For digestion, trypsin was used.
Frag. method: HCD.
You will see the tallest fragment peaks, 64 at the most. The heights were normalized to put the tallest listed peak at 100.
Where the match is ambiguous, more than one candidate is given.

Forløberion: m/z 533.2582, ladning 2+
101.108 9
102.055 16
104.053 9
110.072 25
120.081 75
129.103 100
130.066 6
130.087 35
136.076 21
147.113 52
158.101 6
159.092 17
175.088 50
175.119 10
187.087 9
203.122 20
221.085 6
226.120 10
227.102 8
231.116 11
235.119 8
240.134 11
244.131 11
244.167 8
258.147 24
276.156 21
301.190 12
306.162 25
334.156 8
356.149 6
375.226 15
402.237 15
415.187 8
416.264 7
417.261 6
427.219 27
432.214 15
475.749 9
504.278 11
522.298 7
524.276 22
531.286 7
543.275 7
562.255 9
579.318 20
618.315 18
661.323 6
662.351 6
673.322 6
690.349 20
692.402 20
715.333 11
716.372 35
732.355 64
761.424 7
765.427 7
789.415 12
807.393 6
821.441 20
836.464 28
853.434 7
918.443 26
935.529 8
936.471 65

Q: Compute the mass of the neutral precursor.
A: Mass (neutral) 1064.502 Da, computed as (m/z − 1.00728) × 2.

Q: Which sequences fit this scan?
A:
1) FWNSETGPK, probability 99%

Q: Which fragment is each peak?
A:
147.113: y1
244.167: y2
301.190: y3
402.237: y4
531.286: y5
618.315: y6
732.355: y7
918.443: y8
334.156: b2
129.103: y1-18
130.087: y1-17
715.333: y7-17
306.162: a2
101.108: K immonium
102.055: E immonium
120.081: F immonium
159.092: W immonium
Probable second peptide in the scan: KDELGFVEK (2+), giving b2 244.131, y2 276.156, y3 375.226, y4 522.298, y5 579.318, b6 690.349, y6 692.402, b7 789.415, y7 821.441, y8 936.471